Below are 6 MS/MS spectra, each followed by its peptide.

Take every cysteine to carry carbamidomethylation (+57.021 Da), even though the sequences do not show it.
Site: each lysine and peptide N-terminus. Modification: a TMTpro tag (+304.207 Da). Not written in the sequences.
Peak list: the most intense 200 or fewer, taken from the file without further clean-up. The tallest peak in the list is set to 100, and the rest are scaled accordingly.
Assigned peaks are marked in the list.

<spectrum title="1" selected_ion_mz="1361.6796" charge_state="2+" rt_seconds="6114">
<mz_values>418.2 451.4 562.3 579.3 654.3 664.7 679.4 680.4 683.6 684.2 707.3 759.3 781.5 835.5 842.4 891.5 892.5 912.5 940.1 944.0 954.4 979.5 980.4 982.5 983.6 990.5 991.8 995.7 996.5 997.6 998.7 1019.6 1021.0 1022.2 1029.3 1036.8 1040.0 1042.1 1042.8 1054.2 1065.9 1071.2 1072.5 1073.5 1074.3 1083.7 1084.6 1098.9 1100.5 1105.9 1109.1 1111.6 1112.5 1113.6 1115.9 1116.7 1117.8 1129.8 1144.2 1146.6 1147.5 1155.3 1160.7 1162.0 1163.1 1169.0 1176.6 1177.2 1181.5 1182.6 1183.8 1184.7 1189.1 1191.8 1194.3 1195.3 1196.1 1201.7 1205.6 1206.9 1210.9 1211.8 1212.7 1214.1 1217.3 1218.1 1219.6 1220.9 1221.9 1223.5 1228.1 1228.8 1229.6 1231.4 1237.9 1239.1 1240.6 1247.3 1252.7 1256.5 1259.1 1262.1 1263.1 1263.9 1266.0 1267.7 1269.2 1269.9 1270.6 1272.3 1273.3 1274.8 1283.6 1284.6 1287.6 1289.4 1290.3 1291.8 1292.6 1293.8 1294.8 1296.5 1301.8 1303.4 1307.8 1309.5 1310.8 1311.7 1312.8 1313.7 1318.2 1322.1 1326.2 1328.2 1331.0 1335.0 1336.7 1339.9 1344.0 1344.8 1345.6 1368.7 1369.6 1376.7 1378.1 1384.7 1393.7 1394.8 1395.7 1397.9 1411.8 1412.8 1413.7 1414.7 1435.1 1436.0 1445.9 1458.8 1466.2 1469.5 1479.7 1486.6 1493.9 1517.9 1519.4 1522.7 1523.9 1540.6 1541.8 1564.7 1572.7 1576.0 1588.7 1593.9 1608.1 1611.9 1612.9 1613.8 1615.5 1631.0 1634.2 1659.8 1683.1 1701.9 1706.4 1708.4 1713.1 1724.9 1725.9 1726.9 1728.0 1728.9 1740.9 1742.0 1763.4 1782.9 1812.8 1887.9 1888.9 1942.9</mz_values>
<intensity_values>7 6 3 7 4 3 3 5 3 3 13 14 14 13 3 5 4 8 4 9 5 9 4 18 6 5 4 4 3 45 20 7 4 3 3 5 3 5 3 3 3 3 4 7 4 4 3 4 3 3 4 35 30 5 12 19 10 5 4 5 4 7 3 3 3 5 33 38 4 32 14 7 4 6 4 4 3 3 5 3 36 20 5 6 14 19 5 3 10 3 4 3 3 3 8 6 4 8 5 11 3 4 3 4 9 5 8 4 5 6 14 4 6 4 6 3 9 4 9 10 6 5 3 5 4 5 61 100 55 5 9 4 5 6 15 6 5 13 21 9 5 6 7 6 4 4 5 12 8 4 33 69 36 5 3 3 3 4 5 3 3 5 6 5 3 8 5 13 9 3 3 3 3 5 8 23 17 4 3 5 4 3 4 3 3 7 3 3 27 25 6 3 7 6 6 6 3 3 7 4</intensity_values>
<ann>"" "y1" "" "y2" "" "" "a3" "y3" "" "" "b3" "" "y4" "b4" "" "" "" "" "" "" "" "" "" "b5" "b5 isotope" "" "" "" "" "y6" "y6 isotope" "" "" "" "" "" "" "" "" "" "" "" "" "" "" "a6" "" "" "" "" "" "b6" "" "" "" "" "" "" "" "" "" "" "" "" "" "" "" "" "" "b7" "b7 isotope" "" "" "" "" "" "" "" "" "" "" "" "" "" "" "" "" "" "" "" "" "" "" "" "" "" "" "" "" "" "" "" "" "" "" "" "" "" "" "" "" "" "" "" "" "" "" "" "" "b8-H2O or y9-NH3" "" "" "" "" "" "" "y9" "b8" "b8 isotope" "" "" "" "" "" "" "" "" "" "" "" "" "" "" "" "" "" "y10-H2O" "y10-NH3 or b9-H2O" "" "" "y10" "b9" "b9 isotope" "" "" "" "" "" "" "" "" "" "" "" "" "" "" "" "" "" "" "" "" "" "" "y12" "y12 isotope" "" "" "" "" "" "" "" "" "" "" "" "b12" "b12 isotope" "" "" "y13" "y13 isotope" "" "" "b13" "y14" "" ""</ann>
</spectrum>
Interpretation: ICEQFEAETPTDSETTQK, probability 99%
Elemental formula: C103[13C]14H186N24[15N]4O43S; Precursor mass error: +5.4 ppm; From protein: Peroxisomal biogenesis factor 19 (PEX19, P40855)

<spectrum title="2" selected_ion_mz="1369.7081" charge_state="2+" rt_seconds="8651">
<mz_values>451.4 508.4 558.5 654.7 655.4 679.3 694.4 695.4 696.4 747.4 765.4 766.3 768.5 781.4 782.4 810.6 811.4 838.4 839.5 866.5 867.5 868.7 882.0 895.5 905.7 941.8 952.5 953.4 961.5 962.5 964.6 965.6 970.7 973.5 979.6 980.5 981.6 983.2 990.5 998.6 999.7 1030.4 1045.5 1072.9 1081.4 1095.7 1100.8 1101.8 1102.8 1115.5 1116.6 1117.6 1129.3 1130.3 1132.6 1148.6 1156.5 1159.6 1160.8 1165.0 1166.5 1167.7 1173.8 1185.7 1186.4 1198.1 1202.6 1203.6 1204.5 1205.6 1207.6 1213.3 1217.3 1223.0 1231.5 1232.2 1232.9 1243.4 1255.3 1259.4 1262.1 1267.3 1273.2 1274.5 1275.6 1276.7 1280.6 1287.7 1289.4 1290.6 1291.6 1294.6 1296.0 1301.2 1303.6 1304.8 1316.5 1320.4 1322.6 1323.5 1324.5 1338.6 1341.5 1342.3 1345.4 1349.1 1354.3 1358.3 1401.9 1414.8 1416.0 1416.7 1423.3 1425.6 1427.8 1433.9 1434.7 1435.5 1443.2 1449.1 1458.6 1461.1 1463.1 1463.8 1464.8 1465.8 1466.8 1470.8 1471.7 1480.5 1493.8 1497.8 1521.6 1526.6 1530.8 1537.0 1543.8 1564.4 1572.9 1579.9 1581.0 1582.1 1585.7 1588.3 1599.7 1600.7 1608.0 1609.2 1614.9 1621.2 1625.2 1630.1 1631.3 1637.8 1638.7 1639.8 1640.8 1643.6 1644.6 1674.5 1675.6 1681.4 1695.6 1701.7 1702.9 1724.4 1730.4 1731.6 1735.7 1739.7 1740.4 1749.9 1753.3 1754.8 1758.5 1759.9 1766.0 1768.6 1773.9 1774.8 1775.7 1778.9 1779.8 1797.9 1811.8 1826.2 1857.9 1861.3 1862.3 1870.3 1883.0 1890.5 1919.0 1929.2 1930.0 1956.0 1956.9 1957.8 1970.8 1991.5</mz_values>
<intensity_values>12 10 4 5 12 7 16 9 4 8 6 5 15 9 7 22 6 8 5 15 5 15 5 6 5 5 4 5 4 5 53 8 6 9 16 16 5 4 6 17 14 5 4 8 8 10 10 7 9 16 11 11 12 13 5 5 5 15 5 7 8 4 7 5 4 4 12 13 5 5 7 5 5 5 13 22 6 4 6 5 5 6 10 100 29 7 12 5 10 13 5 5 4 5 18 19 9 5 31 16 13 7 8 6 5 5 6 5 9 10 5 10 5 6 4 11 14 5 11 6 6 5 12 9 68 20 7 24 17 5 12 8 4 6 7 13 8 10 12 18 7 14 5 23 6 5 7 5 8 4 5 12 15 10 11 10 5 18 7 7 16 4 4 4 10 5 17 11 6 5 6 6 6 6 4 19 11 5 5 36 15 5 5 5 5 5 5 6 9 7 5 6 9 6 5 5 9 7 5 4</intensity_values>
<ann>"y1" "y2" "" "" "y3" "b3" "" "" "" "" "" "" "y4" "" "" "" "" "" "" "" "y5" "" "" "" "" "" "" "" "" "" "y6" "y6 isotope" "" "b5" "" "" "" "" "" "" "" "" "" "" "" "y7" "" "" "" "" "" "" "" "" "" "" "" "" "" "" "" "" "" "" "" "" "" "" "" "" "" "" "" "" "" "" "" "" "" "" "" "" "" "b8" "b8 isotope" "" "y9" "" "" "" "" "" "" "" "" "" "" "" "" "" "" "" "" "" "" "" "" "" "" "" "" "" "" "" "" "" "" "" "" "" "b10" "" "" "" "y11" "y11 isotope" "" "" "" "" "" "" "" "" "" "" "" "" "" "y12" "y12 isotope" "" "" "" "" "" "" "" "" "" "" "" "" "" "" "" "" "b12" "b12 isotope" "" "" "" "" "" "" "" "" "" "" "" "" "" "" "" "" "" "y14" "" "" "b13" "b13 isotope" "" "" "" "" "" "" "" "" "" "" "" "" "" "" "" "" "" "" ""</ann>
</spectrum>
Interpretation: VQFMYGEDPSNAMPVIFGK, probability 99%
Elemental formula: C113[13C]14H194N24[15N]4O34S2; Precursor mass error: -3.2 ppm; From protein: Dedicator of cytokinesis protein 7 (DOCK7, Q96N67)

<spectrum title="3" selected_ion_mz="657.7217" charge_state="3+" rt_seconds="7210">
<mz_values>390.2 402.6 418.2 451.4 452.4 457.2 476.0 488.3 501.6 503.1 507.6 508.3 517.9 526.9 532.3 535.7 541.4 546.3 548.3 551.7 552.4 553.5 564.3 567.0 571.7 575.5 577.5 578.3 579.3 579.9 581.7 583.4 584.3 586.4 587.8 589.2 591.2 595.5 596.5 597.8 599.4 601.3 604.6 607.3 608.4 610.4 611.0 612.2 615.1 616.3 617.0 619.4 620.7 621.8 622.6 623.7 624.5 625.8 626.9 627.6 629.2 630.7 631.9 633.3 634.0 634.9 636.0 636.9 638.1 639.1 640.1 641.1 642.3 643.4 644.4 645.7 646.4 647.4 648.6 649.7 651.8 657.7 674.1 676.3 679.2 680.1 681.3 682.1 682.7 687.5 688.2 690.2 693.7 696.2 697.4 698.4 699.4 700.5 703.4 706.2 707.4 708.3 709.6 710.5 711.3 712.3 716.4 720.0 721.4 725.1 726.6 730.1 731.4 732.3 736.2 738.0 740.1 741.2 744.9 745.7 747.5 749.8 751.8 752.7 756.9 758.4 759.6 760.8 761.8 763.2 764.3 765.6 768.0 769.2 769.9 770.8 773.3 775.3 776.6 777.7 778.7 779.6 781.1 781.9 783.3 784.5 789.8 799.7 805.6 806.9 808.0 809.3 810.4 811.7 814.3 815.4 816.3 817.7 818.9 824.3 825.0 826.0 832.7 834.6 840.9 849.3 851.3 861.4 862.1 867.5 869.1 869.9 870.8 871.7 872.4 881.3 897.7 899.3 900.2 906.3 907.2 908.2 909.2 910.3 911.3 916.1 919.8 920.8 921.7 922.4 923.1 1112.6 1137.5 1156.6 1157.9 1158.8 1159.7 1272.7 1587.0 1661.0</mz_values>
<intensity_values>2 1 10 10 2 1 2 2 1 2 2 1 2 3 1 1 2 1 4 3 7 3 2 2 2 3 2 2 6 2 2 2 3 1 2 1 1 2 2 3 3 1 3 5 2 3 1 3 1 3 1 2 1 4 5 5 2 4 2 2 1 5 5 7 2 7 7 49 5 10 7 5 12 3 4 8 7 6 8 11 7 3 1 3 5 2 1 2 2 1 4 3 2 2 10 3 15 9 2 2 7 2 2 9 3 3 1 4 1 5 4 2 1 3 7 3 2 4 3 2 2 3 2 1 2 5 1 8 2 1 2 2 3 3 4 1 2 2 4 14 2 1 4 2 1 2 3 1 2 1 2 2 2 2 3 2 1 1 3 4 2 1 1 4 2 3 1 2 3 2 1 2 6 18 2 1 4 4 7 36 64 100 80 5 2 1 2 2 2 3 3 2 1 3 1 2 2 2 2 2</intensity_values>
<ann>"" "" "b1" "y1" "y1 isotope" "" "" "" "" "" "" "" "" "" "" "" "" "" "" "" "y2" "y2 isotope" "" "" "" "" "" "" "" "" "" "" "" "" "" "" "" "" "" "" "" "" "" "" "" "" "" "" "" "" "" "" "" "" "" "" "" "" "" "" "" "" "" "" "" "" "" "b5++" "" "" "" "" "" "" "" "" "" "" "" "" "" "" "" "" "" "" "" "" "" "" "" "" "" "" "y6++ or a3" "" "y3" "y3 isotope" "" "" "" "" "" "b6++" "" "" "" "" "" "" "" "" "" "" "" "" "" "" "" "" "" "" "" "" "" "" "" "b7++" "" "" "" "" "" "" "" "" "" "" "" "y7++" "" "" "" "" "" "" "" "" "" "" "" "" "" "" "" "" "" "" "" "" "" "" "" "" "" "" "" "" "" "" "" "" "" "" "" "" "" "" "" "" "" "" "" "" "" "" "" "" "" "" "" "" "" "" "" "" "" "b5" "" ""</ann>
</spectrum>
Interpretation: LCFKDFTK, probability 99%
Elemental formula: C73[13C]21H150N14[15N]6O22S; Precursor mass error: -2.4 ppm; From protein: Dedicator of cytokinesis protein 7 (DOCK7, Q96N67)

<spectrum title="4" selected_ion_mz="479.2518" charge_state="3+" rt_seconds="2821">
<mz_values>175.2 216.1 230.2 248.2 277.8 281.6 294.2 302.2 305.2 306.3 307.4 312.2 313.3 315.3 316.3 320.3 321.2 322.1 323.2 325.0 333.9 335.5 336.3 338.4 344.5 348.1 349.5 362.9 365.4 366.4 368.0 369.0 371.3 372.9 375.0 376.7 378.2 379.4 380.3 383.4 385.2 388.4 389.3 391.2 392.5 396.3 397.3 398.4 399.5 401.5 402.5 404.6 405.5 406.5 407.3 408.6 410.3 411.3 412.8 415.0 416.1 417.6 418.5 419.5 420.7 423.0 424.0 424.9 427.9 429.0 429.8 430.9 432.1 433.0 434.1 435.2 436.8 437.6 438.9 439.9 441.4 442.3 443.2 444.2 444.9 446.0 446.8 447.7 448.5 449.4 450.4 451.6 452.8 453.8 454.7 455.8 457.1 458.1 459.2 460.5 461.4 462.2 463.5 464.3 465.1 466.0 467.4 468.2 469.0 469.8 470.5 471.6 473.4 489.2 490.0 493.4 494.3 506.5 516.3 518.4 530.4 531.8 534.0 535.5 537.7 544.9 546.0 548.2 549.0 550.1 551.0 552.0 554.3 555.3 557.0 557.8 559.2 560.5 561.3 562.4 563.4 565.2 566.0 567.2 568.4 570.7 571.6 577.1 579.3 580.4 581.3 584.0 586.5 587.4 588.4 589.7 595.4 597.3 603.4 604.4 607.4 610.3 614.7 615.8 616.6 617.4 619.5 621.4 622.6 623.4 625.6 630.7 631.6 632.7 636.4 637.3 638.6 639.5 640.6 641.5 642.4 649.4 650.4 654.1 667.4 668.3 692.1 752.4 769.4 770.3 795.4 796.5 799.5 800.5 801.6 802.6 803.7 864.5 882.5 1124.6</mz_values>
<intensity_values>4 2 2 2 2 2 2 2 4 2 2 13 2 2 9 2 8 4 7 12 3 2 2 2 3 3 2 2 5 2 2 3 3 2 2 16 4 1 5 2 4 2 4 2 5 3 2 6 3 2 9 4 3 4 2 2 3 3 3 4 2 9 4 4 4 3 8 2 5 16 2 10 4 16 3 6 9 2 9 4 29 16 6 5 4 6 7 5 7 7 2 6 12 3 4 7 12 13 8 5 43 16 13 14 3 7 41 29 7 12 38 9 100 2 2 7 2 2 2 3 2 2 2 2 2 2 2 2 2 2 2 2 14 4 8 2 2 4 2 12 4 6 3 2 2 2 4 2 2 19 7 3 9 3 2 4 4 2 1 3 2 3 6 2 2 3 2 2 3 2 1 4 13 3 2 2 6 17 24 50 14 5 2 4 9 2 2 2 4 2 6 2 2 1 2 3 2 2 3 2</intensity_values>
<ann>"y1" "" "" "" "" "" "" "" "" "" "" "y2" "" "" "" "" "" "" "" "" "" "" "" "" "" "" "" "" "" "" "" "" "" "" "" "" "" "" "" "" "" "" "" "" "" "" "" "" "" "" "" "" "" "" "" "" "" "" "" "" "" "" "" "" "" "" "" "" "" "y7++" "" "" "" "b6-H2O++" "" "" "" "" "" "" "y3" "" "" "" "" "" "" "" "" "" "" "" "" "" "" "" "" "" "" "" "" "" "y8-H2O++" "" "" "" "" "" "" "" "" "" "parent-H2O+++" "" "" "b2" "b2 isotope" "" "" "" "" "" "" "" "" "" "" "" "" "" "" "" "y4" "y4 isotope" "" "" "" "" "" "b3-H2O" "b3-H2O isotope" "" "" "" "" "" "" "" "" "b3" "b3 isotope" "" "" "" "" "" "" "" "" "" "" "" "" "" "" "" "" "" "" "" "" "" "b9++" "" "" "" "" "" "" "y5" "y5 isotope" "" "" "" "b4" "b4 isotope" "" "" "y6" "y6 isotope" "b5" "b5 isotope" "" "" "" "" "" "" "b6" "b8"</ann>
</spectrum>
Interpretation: TSSSQSLEHR, probability 99%
Elemental formula: C52[13C]7H99N17[15N]2O22; Precursor mass error: -3.6 ppm; From protein: BCL-6 corepressor-like protein 1 (BCORL1, Q5H9F3)

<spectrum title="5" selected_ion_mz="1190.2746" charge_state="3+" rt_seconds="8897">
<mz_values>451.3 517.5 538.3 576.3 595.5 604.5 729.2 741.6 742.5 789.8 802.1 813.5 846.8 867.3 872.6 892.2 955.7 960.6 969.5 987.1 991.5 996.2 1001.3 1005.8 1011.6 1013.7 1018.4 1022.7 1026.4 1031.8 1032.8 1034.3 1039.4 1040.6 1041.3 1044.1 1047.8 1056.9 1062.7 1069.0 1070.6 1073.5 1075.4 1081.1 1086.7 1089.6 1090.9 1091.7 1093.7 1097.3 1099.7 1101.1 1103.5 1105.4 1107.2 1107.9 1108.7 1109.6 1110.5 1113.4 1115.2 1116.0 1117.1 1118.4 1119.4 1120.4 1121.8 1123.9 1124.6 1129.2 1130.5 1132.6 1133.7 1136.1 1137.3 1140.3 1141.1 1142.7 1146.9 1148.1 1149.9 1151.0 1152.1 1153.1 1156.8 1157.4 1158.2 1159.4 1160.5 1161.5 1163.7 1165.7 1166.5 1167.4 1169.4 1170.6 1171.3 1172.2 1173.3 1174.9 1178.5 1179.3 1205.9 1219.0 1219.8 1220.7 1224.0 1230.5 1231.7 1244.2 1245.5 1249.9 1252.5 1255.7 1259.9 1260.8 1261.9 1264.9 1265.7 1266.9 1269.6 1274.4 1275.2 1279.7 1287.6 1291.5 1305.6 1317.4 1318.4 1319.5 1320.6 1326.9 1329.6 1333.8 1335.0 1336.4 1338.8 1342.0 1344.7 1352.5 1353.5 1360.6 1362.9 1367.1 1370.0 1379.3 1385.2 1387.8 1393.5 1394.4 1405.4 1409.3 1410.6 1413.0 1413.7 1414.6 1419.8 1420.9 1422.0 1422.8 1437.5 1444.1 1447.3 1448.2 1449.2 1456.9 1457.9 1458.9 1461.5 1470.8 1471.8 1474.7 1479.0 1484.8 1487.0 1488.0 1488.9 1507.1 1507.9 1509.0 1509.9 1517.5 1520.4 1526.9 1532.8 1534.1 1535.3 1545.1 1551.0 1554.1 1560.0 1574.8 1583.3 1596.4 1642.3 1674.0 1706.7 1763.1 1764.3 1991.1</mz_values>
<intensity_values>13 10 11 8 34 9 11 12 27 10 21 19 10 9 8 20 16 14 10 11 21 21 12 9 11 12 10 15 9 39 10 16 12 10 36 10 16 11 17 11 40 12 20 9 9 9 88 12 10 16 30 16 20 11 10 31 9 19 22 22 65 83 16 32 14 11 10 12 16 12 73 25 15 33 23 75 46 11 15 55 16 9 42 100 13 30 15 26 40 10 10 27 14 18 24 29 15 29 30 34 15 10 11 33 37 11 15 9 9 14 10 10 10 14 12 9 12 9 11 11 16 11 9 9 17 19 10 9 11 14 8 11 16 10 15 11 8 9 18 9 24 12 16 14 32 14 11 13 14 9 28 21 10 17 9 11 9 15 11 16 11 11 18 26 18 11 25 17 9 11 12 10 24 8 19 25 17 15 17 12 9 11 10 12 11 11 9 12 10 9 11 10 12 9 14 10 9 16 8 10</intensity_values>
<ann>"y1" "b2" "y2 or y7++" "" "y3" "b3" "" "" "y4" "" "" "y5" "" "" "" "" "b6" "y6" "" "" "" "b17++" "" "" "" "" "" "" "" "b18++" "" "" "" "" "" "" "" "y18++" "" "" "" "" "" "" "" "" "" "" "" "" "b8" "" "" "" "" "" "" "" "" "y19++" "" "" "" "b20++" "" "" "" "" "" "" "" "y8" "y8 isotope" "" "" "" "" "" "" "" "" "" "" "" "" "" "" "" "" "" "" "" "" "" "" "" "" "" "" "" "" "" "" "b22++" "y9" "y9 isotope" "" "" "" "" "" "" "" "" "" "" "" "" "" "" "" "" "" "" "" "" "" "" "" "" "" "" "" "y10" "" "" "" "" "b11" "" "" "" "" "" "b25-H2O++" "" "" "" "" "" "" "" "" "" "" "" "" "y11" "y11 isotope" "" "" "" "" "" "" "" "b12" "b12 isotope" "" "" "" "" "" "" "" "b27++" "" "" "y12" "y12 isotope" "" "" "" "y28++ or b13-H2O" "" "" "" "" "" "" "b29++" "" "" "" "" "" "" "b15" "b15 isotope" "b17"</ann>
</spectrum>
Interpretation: IVSFGFGSSTGLSFADLASSNSGDFAFGSK, probability 99%
Elemental formula: C149[13C]14H244N34[15N]4O51; Precursor mass error: +0.0 ppm; From protein: E3 SUMO-protein ligase RanBP2 (RANBP2, P49792)

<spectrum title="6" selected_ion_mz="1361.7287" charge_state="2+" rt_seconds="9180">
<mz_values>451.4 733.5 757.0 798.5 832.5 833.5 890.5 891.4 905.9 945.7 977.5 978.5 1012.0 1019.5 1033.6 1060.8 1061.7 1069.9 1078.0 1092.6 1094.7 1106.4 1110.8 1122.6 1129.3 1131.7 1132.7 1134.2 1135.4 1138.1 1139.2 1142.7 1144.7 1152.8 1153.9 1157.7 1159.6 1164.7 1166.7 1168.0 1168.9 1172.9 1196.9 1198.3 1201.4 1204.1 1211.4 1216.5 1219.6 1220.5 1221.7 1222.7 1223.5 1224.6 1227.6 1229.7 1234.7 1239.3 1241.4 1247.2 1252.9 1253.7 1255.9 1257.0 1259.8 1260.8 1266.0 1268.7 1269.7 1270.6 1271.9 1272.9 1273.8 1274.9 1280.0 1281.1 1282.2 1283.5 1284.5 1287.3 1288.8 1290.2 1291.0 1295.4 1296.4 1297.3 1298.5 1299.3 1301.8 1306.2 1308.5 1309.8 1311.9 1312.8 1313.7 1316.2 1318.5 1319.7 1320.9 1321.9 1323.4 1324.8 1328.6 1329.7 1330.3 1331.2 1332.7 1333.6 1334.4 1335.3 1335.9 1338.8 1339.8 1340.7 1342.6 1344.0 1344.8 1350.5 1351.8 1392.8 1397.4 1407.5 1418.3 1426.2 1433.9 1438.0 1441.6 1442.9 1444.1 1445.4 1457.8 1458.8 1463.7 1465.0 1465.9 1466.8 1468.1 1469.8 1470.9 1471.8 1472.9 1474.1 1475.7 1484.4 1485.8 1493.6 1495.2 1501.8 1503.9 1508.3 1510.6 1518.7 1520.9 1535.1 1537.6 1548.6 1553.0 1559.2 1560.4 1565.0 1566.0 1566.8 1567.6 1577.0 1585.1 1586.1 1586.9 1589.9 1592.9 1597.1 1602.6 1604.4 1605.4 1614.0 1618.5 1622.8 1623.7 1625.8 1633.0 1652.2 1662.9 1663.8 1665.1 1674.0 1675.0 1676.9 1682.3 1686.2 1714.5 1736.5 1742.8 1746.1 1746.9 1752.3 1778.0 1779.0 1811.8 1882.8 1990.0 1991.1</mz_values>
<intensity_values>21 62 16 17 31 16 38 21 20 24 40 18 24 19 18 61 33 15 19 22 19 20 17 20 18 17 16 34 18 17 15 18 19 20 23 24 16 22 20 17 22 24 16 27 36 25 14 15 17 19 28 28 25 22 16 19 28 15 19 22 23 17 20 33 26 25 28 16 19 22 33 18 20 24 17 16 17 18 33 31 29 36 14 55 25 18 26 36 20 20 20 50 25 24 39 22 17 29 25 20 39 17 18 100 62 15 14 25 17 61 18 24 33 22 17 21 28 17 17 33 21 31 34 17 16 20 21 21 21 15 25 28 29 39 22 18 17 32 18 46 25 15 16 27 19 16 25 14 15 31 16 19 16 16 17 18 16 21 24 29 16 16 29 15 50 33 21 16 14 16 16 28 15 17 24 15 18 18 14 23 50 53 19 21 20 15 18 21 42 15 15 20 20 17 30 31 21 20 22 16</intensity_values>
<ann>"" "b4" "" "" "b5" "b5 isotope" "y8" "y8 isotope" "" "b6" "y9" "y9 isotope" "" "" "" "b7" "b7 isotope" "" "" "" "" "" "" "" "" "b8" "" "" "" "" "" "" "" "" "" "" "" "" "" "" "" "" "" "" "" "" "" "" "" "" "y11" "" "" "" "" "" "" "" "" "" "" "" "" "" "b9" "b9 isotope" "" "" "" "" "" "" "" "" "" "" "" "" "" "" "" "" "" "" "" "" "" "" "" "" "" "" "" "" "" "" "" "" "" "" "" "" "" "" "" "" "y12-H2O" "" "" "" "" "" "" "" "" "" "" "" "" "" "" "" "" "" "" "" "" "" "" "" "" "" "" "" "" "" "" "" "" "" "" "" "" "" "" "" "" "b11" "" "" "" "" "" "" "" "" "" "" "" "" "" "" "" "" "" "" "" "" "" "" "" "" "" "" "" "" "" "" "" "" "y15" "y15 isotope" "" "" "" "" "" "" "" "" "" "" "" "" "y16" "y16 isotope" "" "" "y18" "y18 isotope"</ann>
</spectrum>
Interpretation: ELADVLDAQIEMLSPFEAVATR, probability 90%
Elemental formula: C114[13C]7H197N27[15N]2O39S; Precursor mass error: +7.7 ppm; From protein: HAUS augmin-like complex subunit 8 (HAUS8, Q9BT25)

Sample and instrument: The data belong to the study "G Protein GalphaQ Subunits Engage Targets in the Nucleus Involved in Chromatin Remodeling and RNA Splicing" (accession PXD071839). The sample comes from Homo sapiens. Conditions of this sample: strain: HEK293A; material: cells; extract: streptavidin pulldown of biotinylated proteins; multiplexed conditions: Galphaq(Q209L)-TurboID, Galphaq(wild type)-TurboID, TurboID-CaaX control. The enzyme used for digestion was trypsin. Peptides were fragmented with CID and the spectra were recorded on Orbitrap Fusion. The fragment scans are low resolution (about ±0.5 m/z).